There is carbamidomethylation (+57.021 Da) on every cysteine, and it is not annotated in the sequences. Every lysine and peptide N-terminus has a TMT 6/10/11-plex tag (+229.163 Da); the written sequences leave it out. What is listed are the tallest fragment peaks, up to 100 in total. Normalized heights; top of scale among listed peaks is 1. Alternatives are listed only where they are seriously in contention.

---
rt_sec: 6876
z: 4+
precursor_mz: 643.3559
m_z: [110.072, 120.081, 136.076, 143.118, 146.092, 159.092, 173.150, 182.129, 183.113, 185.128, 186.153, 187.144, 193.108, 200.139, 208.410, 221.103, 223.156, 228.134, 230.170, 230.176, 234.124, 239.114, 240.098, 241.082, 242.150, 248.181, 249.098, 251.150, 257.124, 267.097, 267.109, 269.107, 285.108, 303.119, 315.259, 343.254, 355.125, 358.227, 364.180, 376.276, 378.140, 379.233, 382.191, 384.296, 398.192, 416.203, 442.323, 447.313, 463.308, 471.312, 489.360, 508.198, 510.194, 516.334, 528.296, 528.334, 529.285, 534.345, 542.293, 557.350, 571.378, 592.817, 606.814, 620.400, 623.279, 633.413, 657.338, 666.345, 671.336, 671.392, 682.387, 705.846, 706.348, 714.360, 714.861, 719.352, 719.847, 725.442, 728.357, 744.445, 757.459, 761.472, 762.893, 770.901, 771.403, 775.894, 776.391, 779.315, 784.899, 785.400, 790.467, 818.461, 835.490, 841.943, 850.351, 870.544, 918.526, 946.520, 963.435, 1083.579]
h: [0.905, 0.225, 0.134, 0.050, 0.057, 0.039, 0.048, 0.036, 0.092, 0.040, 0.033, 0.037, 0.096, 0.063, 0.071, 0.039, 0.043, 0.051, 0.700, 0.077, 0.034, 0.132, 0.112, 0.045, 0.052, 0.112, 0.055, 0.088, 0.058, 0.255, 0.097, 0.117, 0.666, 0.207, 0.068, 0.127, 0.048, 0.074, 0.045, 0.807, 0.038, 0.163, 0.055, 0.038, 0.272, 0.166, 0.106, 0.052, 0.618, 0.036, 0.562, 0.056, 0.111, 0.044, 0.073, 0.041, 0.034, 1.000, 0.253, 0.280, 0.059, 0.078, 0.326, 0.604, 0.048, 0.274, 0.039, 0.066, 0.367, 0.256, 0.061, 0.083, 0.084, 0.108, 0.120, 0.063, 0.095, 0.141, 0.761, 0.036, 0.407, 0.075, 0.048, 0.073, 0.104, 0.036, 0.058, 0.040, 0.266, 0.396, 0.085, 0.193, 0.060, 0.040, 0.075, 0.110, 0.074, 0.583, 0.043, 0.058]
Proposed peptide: LVDNFQHEENLLQQVASK - 99%
Modifications: only the fixed ones | Elemental formula: C108[13C]8H186N28[15N]2O35 | Error: +1.5 ppm | Matched intensity: 59% | Backbone bonds with an ion: 16 of 17 | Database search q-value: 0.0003 | Taxon: Homo sapiens | Precursor neutral mass: 2569.394 Da
Fragment matches: y3+ at 534.345, immonium H at 110.072, y1+ at 376.276, b10++ at 728.357, whole tag at 230.170, y2+ at 463.308, b6+ at 946.520, b11++ isotope at 785.400, b9++ at 671.336, b8++ at 606.814, b3+ at 557.350, y4+ at 633.413, b11++ at 784.899, b4+ at 671.392, b7++ at 542.293, immonium F at 120.081, b5+ at 818.461, HE-CO internal at 239.114, b1+ at 343.254, HEEN internal at 510.194, b2+ at 442.323, HE internal at 267.109, b10-NH3++ at 719.847, a5+ at 790.467, y5+ at 761.472, a6+ at 918.526, a1+ at 315.259, b10-H2O++ at 719.352, NL-CO internal at 200.139, b11-NH3++ at 776.391, QQ internal at 257.124, b7+ at 1083.579, HE-H2O internal at 249.098, LQ internal at 242.150, NL internal at 228.134, y3-H2O+ at 516.334, y2-H2O++ at 223.156, y5-NH3+ at 744.445, b11-H2O++ at 775.894

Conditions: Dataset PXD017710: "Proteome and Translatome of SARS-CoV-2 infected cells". Sample source (organism): Homo sapiens. Sample conditions: run type: fraction series; material: cells; fraction: 5. Protease used: trypsin. Instrument: Q Exactive HF; fragmentation: HCD.